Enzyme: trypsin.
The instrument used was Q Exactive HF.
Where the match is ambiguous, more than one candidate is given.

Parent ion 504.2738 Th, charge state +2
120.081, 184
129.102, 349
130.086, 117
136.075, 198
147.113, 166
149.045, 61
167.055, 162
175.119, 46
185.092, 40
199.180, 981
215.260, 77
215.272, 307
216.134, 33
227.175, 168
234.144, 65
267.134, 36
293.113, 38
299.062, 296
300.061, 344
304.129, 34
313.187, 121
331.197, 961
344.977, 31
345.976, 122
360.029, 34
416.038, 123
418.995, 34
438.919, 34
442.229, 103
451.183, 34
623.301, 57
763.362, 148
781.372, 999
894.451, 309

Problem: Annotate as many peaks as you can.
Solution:
y1 +K 147.113
y2 +S 234.144
y3 +P 331.197
y5 +YE 623.301
y7 +GT 781.372
y8 +L 894.451
b2 +IL 227.175
y1-18 129.102
y1-17 130.086
y2-18 216.134
y3-18 313.187
y4-18 442.229
y7-18 763.362
a2 199.180
int. PS 185.092
int. YE 293.113
int. GTYE 451.183
Y immonium 136.075

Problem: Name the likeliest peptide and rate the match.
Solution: ILGTYEPSK
Confidence: 0.99
Not ruled out: none close

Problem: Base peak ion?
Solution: Assignment for m/z 781.372: y7, i.e. the last 7 residues (GTYEPSK), charge 1+.

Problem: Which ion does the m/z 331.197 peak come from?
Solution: At m/z 331.197: y3, corresponding to the last 3 residues (PSK), charge 1+.

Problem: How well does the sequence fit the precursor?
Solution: Compared with the calculated m/z (504.2740), the error amounts to -0.5 ppm.

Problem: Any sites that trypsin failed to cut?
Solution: Zero.